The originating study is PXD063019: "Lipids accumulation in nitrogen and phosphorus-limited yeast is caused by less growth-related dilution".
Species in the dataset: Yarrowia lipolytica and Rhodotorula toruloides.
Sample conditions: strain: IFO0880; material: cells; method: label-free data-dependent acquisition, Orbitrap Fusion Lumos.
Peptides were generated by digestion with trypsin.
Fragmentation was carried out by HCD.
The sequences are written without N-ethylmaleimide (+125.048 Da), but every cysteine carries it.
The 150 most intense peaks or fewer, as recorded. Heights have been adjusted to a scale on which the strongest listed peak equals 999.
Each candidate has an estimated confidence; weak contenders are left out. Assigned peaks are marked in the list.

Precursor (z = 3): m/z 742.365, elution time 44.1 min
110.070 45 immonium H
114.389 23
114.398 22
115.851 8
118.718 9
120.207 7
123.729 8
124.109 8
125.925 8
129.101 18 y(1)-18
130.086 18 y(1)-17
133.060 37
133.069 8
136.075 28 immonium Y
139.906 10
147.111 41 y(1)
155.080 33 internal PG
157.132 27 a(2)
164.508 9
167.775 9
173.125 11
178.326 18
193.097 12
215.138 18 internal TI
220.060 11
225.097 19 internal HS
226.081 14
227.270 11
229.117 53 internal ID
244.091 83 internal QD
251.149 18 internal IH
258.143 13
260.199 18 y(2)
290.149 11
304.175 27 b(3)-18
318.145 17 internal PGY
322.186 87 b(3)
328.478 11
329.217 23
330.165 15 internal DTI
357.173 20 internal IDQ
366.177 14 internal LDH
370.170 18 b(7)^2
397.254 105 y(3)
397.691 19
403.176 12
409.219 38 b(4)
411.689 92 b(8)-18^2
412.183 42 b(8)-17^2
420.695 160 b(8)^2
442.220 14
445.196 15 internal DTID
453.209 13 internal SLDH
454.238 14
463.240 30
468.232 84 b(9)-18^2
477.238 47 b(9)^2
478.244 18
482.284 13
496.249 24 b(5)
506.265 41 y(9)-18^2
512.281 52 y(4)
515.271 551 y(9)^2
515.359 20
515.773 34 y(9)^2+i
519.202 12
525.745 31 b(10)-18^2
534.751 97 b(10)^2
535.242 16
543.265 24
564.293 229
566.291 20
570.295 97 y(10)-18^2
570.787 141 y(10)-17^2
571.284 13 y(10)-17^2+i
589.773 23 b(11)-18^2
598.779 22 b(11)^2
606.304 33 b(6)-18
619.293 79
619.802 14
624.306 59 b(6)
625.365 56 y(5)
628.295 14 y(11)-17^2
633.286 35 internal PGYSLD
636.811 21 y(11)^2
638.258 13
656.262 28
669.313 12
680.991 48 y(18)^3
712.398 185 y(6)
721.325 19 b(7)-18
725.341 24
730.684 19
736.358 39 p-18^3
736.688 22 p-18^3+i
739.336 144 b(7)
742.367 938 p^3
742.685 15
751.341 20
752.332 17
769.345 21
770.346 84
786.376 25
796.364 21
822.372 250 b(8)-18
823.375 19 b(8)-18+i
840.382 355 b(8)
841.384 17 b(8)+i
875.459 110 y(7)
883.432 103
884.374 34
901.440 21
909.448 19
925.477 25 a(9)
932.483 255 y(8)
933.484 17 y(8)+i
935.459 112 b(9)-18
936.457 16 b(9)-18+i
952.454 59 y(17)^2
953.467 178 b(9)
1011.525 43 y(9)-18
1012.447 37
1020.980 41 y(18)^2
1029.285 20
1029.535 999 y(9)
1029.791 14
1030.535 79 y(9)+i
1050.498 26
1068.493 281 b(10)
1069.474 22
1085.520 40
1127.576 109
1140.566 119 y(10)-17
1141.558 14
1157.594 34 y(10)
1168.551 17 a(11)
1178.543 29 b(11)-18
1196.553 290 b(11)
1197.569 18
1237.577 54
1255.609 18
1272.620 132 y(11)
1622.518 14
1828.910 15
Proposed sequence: AIHSSQDTIDQPGYSLDHIK
Confidence: confident, 99%
Share of listed intensity explained: 81% | Neutral mass: 2224.073 Da